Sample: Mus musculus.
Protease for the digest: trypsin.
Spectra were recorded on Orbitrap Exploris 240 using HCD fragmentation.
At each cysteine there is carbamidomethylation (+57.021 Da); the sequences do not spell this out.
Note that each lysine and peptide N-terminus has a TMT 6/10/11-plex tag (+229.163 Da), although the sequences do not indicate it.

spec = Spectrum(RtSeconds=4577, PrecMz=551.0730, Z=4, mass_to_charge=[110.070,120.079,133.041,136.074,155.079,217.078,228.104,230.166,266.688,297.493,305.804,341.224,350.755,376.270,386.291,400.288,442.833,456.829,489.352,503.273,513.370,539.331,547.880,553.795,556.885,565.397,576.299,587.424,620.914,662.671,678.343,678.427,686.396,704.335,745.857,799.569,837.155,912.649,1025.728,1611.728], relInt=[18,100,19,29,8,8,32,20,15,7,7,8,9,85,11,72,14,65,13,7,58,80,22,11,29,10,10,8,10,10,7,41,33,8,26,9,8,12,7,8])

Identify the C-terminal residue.
That is lysine (K).

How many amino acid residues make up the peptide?
12 amino acid residues.

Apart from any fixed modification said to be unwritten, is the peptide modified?
None.

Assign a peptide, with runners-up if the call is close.
KLVILSQDCFYK
Confidence: 0.99
Also possible: none close

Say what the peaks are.
* 120.079 = Imm-F
* 133.041 = Imm-C(cam)
* 136.074 = Imm-Y
* 230.166 = intact tag
* 350.755 = b2(2+)
* 376.270 = y1
* 400.288 = b3(2+)
* 456.829 = b4(2+)
* 513.370 = b5(2+)
* 539.331 = y2
* 547.880 = b6-18(2+)
* 556.885 = b6(2+)
* 587.424 = b1
* 620.914 = b7(2+)
* 678.427 = b8(2+)
* 686.396 = y3
* 799.569 = b3
* 912.649 = b4
* 1025.728 = b5

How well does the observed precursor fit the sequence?
m/z calculated: 551.0797. Resulting error: -12.2 ppm.

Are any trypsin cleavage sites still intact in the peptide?
The count is 1, after K1.